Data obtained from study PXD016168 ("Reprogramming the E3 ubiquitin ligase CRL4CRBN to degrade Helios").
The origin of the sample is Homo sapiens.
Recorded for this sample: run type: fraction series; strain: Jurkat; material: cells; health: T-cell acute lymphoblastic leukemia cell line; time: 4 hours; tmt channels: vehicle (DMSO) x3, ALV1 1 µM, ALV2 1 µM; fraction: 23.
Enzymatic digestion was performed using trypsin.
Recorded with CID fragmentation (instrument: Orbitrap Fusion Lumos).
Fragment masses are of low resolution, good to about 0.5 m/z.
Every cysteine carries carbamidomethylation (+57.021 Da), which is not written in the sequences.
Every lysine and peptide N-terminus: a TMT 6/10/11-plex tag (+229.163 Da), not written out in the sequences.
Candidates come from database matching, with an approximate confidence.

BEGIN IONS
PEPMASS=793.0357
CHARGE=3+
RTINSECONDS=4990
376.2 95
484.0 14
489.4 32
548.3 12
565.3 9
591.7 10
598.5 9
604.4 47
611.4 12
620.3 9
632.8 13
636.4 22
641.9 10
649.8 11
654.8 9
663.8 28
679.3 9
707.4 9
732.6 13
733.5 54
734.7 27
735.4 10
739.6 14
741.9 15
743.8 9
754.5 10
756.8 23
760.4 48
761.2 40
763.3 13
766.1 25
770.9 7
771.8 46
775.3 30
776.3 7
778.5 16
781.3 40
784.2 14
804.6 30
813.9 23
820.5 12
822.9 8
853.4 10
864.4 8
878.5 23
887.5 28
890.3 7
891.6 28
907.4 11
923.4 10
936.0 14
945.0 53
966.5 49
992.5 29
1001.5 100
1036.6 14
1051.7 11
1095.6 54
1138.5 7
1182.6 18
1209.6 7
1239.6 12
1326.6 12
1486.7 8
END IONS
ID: MGM[+15.9949]ACGLESGSCSAEDLK 50%; or M[+15.9949]GMACGLESGSCSAEDLK 50%
Protein match: Transcription factor Dp-1 (TFDP1, Q14186) | Position in protein: 303-320 | Organism: Homo sapiens
Peak labels under the best match:
ion	m/z
b17++	1001.5
y1+	376.2
b8+	1095.6
y4+	733.5
b16++	945.0
b7+	966.5
y3+	604.4
y2+	489.4
y5+	804.6
b17-H2O++	992.5
y6+	891.6
b15++	887.5
b11++	663.8
y4+ 13C	734.7
b14-H2O++	813.9
b15-H2O++	878.5
b4+	636.4
b9+	1182.6
b13-H2O++ or b5-H2O+	778.5
b7++	484.0
b16-H2O++	936.0
y12++	763.3
b11+	1326.6
b10-H2O++	611.4
b10+	1239.6
b8++ or b3-NH3+	548.3
y7+	1051.7
y15++	907.4
b6+	853.4
y10++	641.9
b9++	591.7
b10++	620.3
b12++	743.8
b3+	565.3
y9++	598.5
b14++	822.9
b12+	1486.7
y8+	1138.5